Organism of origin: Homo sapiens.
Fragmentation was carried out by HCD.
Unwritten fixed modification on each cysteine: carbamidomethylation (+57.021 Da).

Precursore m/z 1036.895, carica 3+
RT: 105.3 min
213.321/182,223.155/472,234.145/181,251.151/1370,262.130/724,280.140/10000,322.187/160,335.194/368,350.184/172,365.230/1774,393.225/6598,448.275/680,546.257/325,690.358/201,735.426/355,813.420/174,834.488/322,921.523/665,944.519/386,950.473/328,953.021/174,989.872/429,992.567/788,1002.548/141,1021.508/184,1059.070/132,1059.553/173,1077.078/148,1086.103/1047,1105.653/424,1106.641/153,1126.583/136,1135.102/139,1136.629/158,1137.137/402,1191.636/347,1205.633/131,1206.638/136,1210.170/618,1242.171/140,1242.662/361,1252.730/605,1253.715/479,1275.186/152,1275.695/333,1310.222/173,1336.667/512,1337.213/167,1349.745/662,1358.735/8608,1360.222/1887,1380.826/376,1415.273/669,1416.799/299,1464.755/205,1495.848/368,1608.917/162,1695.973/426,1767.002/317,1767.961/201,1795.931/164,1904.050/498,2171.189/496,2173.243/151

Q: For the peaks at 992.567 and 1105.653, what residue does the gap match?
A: The two peaks differ by 113.086; this matches leucine or isoleucine (L/I), residue mass 113.084.

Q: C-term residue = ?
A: K (lysine).

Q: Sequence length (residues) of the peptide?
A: 30 residues in total.

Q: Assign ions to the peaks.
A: 234.145 is y2 | 335.194 is y3 | 448.275 is y4 | 735.426 is y7 | 834.488 is y8 | 921.523 is y9 | 992.567 is y10 | 1105.653 is y11 | 1252.730 is y12 | 1380.826 is y13 | 1495.848 is y14 | 1608.917 is y15 | 1695.973 is y16 | 1767.002 is y17 | 1904.050 is y18 | 2171.189 is y21 | 1086.103 is y21++ | 1136.629 is y22++ | 1210.170 is y23++ | 1310.222 is y25++ | 1358.735 is y26++ | 1415.273 is y27++ | 280.140 is b3 | 393.225 is b4 | 690.358 is b7 | 1205.633 is b12 | 1059.070 is b20++ | 1349.745 is y26-H2O++ | 262.130 is b3-H2O | 365.230 is a4 | 223.155 is int(HL-CO) | 251.151 is int(HL) | 322.187 is int(AHL) | 546.257 is int(PAEFT) | 1137.137 is y22++ M+1 | 1206.638 is b12 M+1

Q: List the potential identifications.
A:
#1 AAHLPAEFTPAVHASLDKFLASVSTVLTSK - 0.99

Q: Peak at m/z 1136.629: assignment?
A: That's y22++ at m/z 1136.629, in other words the last 22 residues (TPAVHASLDKFLASVSTVLTSK), charge 2+.

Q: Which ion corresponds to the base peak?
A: The peak at m/z 280.140 is the ion b3, which here means the first 3 residues (AAH), charge 1+.

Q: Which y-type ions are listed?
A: y2, y3, y4, y7, y8, y9, y10, y11, y12, y13, y14, y15, y16, y17, y18, y21, y22, y23, y25, y26 and y27.